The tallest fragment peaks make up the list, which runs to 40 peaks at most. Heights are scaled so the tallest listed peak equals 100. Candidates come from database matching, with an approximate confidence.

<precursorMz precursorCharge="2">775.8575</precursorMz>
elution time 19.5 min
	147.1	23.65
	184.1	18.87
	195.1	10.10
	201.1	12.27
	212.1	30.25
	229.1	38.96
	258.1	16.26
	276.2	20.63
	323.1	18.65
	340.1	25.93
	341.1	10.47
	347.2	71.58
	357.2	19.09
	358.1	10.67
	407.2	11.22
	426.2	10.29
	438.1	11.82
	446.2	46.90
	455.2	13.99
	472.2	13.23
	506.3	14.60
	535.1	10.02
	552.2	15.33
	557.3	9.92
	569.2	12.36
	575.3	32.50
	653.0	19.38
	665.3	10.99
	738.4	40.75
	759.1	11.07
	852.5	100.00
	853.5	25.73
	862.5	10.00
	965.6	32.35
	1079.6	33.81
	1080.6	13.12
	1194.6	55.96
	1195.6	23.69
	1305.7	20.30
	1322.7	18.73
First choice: NNQDNINYEVAEK, almost certain
Modifications: none | Calculated monoisotopic mass: 1549.7009 Da | Explained intensity: 82% | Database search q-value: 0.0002 | From protein: Adenylosuccinate lyase (Ccel_0723, B8I7U5) | Position in protein: 59-71 | Organism: Ruminiclostridium cellulolyticum | Precursor neutral mass: 1549.700 Da | Order not fixed by the main ion series: none
Annotated peaks: 147.1 -> y1, 201.1 -> a2, 212.1 -> b2-NH3, 229.1 -> b2, 258.1 -> y2-H2O, 276.2 -> y2, 340.1 -> b3-NH3, 347.2 -> y3, 357.2 -> b3, 446.2 -> y4, 455.2 -> b4-NH3, 472.2 -> b4, 557.3 -> y5-H2O, 569.2 -> b5-NH3, 575.3 -> y5, 653.0 -> y11-H2O^2+, 738.4 -> y6, 852.5 -> y7, 853.5 -> y7 isotope, 965.6 -> y8, 1079.6 -> y9, 1080.6 -> y9 isotope, 1194.6 -> y10, 1195.6 -> y10 isotope, 1305.7 -> y11-NH3, 1322.7 -> y11

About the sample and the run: Protein cleavage by trypsin. Run on LTQ Orbitrap Elite, fragmented with HCD. Fragment m/z values are accurate only to about 0.5.